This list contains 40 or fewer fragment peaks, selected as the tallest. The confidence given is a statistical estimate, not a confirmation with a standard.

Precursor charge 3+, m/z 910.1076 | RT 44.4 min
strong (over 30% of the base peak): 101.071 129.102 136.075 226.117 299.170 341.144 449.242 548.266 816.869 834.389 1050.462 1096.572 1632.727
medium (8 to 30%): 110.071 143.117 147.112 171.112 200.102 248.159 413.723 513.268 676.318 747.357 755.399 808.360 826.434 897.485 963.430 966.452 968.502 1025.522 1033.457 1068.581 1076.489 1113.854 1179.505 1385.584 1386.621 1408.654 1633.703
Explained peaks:
101.071,a1
129.102,y1-H2O
143.117,internal VA-CO
147.112,y1
171.112,internal VA
200.102,internal AQ
226.117,internal PQ
248.159,y2
341.144,internal PQD
413.723,b7++
449.242,b8++
513.268,b10++
548.266,y5
676.318,y6
747.357,y7
755.399,b6
808.360,y15-NH3++
816.869,y15++
826.434,b7
834.389,y8
897.485,b8
963.430,y9
968.502,b9
1025.522,b10
1050.462,y10
1096.572,b11
1179.505,y11
1632.727,y15
Ranking: {"QREELVAAAGAPQDLESESAQGNETK": 0.99}
Elemental formula: C111H182N34O46; Matched intensity: 78%; Backbone bonds with an ion: 15 of 25; Protein match: NACHT domain- and WD repeat-containing protein 1 (NWD1, Q149M9); Organism: Homo sapiens

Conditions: Organism of origin: Homo sapiens. Conditions of this sample: material: ejaculated spermatozoa. The proteins had been digested by trypsin. Fragmentation was carried out by HCD.